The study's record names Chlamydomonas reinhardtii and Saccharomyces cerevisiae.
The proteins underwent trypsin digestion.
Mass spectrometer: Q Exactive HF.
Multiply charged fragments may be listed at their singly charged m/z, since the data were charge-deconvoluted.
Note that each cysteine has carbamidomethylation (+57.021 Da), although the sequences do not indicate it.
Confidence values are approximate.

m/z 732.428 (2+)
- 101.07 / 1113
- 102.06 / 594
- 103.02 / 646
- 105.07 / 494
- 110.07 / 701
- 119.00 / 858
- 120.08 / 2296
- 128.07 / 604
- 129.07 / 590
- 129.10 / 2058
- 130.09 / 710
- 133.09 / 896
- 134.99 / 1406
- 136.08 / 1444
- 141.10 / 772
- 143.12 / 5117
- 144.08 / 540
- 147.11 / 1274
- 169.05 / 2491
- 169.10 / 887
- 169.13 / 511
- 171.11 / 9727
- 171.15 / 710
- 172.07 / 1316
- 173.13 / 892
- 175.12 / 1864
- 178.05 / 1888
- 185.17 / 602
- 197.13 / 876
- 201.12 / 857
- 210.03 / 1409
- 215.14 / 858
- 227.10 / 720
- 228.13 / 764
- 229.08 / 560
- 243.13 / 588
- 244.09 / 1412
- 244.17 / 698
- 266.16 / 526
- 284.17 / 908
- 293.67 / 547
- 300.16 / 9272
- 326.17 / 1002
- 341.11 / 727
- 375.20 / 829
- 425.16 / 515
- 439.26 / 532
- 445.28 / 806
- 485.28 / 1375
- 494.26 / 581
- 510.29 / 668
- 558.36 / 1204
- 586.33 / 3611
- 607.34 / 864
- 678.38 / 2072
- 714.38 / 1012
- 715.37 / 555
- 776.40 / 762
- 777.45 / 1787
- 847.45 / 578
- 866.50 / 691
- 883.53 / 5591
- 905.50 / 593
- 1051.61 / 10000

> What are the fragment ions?
101.07 is imm. Q, 102.06 is imm. E, 129.10 is y1-H2O, 130.09 is y1-NH3, 141.10 is int(PA-CO), 143.12 is a2, 147.11 is y1, 169.10 is int(PA), 171.11 is b2, 215.14 is int(IE-CO), 227.10 is int(PE), 228.13 is int(VQ), 243.13 is int(IE), 300.16 is b3, 326.17 is int(PEV), 439.26 is int(PEVL), 445.28 is y4, 494.26 is int(PAPEV), 510.29 is b5, 558.36 is y5, 607.34 is int(PAPEVL), 678.38 is b7, 866.50 is y8-NH3, 883.53 is y8, 1051.61 is y10

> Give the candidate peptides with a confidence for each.
GIEIPAPEVLAVQK, very strong, 99%

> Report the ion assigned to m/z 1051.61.
That peak, m/z 1051.61, is y10: the last 10 residues (PAPEVLAVQK), charge 1+.

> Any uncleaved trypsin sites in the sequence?
Missed sites: 0.

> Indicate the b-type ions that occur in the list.
b2, b3, b5 and b7.